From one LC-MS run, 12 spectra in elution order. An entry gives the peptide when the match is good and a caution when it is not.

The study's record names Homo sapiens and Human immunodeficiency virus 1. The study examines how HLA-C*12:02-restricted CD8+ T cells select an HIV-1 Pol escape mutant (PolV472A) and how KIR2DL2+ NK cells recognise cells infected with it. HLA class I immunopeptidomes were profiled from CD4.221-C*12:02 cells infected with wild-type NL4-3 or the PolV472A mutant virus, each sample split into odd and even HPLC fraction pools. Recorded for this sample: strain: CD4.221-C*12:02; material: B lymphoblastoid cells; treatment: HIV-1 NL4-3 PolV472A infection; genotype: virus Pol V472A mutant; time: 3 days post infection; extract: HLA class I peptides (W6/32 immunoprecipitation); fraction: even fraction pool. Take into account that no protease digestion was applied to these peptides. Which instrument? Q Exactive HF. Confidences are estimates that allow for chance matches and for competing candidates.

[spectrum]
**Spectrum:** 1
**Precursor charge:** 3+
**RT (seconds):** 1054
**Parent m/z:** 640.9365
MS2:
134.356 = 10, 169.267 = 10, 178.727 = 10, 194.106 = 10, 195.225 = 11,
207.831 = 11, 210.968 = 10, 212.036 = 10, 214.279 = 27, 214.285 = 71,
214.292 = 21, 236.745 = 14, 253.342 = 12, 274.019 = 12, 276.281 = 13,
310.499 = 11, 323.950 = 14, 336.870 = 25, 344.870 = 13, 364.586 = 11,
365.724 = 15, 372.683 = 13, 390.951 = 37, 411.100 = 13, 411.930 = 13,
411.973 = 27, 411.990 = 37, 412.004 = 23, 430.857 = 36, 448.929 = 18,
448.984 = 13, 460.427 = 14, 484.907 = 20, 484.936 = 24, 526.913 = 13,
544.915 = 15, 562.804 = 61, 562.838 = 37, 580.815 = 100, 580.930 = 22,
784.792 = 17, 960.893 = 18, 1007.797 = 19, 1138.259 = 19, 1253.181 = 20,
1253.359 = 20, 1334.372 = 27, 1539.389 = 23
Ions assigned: -
Leading candidate: unassigned
Neutral mass: 1919.788 Da

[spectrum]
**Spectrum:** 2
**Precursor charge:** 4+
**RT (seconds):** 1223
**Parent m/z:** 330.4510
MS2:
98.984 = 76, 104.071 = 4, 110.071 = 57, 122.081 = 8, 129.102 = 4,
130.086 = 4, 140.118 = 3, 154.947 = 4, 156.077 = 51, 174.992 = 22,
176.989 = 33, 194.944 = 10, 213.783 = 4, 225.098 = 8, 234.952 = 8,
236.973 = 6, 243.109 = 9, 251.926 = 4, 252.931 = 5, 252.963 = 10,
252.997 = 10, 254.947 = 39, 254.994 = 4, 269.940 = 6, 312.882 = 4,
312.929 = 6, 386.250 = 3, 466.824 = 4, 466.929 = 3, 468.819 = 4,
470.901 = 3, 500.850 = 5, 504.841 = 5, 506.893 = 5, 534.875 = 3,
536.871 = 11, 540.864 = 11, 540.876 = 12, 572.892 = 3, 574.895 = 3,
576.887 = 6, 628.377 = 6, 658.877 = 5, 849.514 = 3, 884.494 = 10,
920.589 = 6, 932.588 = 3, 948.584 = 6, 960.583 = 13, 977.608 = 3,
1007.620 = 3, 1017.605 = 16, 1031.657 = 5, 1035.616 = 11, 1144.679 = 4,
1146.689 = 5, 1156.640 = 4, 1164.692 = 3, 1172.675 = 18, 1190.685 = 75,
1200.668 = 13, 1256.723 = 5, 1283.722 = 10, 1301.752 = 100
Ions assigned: immonium H 110.071; y1 156.077; y2-H2O 225.098; y2 243.109; b3 386.250; b8-NH3 960.583; b8 977.608; b10-NH3 1146.689; y10-H2O 1172.675; y10 1190.685
Leading candidate: KTRKLRGHVSH - 95%
Error: +0.5 ppm | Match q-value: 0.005 | Neutral mass: 1317.775 Da

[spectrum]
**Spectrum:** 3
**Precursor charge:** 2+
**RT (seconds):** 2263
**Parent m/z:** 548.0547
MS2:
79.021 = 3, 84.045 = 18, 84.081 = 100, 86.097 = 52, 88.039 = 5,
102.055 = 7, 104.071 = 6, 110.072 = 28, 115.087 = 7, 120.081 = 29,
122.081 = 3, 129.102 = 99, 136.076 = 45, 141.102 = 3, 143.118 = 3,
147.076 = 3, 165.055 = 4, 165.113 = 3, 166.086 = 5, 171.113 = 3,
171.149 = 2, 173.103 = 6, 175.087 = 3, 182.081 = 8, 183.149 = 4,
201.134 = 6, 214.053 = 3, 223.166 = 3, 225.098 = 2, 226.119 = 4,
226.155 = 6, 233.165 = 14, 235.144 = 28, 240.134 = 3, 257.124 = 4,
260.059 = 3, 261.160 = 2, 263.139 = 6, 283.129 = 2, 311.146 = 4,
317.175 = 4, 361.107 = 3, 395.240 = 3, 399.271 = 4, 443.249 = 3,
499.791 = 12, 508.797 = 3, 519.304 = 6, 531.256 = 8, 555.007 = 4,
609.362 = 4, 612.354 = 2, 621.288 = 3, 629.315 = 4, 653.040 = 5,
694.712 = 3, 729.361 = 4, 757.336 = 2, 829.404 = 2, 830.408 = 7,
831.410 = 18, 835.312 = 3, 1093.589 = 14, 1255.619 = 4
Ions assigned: -
Leading candidate: not identified
Neutral mass: 1094.095 Da

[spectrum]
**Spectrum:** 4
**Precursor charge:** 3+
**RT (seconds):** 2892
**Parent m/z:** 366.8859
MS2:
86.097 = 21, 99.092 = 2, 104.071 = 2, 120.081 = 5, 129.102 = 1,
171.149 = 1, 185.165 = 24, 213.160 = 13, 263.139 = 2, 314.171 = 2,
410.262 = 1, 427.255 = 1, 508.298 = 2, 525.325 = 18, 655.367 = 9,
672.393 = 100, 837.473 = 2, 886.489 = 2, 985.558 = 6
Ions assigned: immonium L/I 86.097; immonium F 120.081; a2 185.165; b2 213.160; y2 263.139; VVD internal 314.171; PRR internal 410.262; b4 427.255; y5-NH3 655.367; y5 672.393; y7 886.489; y8 985.558
Leading candidate: LVVDPRRPF - 90%
Error: +1.2 ppm | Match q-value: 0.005 | Neutral mass: 1097.636 Da

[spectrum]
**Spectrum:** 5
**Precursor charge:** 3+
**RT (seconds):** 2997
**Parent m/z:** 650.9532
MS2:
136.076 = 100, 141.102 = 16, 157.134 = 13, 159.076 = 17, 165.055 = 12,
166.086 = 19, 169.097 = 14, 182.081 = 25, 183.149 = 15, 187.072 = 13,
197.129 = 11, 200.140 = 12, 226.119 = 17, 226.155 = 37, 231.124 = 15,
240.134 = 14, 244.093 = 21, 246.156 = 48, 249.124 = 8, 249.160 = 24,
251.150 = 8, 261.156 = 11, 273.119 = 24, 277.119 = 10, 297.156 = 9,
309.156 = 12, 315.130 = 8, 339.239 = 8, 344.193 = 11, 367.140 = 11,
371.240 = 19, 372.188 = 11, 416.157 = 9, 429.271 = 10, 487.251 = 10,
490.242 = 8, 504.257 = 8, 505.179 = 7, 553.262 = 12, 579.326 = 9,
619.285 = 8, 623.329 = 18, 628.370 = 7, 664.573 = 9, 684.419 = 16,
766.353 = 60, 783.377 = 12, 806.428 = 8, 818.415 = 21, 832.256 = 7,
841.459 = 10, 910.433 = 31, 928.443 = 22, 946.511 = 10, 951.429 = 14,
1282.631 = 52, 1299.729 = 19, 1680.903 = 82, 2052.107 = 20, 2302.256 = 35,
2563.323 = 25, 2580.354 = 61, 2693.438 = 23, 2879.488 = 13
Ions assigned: -
Leading candidate: no peptide assigned
Neutral mass: 1949.838 Da

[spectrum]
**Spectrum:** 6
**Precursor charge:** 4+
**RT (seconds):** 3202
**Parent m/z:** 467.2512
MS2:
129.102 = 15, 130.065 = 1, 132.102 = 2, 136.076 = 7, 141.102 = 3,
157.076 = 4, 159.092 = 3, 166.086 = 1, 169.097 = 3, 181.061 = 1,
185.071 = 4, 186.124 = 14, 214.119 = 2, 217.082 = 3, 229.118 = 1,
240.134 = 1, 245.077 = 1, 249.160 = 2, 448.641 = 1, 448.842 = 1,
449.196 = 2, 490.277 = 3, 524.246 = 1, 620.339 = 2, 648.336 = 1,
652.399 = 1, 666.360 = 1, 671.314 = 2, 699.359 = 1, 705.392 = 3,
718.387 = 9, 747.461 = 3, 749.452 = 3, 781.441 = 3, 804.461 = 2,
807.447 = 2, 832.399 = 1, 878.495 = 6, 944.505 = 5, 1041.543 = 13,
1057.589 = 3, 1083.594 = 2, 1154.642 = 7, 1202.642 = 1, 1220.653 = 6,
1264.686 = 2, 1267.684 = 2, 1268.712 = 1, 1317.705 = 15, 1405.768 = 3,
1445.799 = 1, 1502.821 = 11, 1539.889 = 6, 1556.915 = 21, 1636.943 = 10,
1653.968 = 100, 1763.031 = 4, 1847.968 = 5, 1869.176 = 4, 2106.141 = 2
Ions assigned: immonium Y 136.076; b2-H2O 240.134; y4 524.246; y5 671.314; b6-H2O 807.447; y8 1041.543; y9 1154.642; y10 1317.705
Leading candidate: EKKYYIEKLFERYG - 90%
Error: +1.8 ppm | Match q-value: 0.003 | Neutral mass: 1864.976 Da

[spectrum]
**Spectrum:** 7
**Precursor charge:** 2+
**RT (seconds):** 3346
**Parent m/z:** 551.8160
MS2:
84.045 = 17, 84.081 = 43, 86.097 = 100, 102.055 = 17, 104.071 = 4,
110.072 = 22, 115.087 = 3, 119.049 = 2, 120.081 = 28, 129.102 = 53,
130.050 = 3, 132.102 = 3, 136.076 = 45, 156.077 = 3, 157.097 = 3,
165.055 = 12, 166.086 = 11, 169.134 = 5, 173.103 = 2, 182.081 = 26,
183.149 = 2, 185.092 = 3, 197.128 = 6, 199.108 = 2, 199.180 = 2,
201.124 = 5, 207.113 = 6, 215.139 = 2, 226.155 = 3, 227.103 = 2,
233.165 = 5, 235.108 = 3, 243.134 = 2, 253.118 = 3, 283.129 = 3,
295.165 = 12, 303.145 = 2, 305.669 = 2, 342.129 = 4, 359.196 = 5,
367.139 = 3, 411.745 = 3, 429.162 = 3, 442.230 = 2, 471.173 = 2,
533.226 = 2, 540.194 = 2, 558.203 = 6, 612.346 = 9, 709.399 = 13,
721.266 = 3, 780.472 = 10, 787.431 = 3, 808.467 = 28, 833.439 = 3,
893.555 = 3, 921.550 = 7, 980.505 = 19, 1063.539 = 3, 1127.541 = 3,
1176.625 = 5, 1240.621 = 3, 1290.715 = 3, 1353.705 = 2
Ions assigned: immonium Q-NH3 84.045; immonium L/I 86.097; immonium Y 136.076; y1 182.081; y2 295.165; b5 612.346; b6 709.399; a7 780.472; b7 808.467; a8 893.555; b8 921.550
Leading candidate: QIRDVPVLY - 45%
Neutral mass: 1101.617 Da
Probably mixed in: SPEDEYELLM[Oxidation]PHRISSHF [z=4] - y1 166.086; b2 185.092; y2 303.145; b4 429.162; b5 558.203; b6 721.266; y8 980.505; y9 1127.541; y10 1240.621; y11 1353.705

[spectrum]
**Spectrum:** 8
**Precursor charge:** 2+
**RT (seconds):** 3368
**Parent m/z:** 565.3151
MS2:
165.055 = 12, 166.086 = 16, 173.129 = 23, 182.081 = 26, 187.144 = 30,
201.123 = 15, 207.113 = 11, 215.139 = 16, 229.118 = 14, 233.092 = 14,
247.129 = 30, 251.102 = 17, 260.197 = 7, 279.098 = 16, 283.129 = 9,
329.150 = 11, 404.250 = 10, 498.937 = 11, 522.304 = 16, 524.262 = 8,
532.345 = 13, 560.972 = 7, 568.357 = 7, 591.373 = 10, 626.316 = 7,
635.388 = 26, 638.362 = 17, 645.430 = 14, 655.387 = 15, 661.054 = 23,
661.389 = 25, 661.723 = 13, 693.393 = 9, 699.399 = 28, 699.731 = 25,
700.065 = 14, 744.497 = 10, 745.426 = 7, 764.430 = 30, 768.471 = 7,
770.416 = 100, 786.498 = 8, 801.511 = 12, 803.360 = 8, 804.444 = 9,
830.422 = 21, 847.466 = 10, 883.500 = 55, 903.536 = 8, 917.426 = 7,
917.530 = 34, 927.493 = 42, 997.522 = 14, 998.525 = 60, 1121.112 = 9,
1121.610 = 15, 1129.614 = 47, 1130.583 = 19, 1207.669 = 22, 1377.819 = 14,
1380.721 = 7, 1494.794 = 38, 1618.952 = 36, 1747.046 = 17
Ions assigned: y2-H2O 229.118; y2 247.129; b5 568.357; b6-NH3 638.362; b6 655.387; b7 770.416; b8 883.500; y8-H2O 927.493; b9 998.525; precursor 1129.614
Leading candidate: LARNLSDIDL - 95%
Error: +1.6 ppm | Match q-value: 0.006 | Neutral mass: 1128.616 Da

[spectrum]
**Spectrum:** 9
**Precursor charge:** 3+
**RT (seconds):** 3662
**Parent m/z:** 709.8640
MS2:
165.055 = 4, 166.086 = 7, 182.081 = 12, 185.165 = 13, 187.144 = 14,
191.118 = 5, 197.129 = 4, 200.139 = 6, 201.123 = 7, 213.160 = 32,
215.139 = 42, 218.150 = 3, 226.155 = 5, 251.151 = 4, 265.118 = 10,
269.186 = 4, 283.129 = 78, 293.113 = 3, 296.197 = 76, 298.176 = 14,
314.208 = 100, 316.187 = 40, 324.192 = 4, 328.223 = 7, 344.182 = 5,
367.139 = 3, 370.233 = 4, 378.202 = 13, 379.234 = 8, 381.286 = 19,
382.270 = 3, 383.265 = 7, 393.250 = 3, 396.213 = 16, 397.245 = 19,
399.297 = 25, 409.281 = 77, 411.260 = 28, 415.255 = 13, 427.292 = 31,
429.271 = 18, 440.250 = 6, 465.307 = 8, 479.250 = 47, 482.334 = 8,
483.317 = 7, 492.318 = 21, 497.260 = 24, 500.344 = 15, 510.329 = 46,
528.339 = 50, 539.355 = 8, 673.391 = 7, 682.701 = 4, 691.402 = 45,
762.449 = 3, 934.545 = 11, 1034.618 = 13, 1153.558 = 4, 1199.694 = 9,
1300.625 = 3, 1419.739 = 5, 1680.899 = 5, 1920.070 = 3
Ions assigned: -
Leading candidate: not identified
Neutral mass: 2126.570 Da

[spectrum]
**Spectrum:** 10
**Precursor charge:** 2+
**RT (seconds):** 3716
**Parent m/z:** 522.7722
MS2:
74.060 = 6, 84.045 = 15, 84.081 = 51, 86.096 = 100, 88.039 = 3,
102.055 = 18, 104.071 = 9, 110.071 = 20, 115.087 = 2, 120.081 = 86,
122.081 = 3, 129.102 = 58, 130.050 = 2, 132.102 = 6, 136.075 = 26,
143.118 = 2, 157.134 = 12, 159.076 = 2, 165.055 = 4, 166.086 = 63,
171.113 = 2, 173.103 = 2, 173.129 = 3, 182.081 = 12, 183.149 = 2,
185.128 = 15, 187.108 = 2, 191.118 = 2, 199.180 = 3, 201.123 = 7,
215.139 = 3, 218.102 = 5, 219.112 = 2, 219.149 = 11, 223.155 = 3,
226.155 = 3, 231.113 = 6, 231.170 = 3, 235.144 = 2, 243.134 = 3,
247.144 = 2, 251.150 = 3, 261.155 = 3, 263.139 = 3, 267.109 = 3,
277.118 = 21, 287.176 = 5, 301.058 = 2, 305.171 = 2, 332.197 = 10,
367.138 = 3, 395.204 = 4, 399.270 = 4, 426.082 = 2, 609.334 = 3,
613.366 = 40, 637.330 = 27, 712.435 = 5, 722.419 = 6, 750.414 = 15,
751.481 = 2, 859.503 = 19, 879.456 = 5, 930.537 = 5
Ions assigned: immonium E-H2O 84.045; immonium K-NH3 84.081; immonium L/I 86.096; a1 102.055; immonium H 110.071; immonium F 120.081; y1 166.086; EL-CO internal 215.139; EL internal 243.134; HE internal 267.109; y2-H2O 277.118; b3 395.204; a5 609.334; b5 637.330; a6 722.419; b6 750.414; b7 879.456
Leading candidate: EKHELIEF - 35% / SAVHELLEF - 25%
The evidence is split between these peptides.
Neutral mass: 1043.530 Da

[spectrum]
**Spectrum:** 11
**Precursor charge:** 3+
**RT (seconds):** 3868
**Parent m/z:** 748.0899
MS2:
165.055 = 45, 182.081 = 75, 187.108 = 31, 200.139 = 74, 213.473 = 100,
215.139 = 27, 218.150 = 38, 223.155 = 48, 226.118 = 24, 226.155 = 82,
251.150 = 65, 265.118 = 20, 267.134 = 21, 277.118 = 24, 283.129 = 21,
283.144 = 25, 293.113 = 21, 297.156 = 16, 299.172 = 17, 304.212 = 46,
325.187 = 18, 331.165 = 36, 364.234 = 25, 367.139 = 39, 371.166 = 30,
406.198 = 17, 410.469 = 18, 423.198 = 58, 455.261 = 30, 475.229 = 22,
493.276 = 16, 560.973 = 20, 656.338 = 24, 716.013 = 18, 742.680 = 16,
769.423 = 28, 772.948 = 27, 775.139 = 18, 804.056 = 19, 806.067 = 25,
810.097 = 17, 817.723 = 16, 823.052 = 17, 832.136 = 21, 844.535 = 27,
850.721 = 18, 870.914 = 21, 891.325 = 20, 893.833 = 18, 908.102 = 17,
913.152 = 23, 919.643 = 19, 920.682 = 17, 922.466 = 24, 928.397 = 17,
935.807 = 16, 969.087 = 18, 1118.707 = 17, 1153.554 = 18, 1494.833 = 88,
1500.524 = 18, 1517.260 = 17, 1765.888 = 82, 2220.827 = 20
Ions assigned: -
Leading candidate: unidentified
Neutral mass: 2241.248 Da

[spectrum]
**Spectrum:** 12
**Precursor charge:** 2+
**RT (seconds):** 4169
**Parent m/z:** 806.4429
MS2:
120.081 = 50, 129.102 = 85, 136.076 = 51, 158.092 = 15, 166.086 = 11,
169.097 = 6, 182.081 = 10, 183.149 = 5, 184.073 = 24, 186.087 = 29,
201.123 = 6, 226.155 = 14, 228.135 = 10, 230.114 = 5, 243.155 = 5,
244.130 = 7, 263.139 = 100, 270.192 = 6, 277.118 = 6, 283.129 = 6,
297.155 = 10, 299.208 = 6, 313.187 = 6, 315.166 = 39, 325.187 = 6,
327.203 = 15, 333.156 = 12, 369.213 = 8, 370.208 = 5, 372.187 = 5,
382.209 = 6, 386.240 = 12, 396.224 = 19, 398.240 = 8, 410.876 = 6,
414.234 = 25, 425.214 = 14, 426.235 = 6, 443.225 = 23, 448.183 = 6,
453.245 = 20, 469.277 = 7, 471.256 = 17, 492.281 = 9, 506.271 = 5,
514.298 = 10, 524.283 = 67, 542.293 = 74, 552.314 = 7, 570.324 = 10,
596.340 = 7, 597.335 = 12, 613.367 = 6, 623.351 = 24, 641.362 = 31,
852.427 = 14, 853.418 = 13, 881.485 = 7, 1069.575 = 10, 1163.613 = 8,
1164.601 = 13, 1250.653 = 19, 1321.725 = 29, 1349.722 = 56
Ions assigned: b2 230.114; y2 263.139; LGAA internal 313.187; b3-H2O 325.187; AAVQ internal 370.208; b4-H2O 382.209; AVQP internal 396.224; b5-H2O 453.245; b5 471.256; a6 514.298; b6-H2O 524.283; b6 542.293; a7 613.367; b7-H2O 623.351; b7 641.362
Leading candidate: QTLGAAVQPLLEQML - 90%
Error: +0.7 ppm | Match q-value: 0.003 | Neutral mass: 1610.871 Da